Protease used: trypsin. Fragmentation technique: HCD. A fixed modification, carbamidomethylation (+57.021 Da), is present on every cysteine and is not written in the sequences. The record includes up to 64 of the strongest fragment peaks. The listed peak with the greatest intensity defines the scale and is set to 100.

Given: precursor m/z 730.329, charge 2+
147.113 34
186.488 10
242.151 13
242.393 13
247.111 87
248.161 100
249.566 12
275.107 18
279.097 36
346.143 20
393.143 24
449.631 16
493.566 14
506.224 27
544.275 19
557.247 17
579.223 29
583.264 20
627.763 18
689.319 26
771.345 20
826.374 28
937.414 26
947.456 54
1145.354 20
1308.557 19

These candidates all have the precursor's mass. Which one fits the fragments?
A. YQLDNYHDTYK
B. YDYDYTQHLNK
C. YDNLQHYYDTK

YDNLQHYYDTK, option C.

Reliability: confident, 99%
Ion assignments: y1 at 147.113, int(LQ) at 242.151, y2 at 248.161, b2 at 279.097, b3 at 393.143, b4 at 506.224, int(HYYD) at 579.223, y5 at 689.319, b6 at 771.345, y6 at 826.374, y7-NH3 at 937.414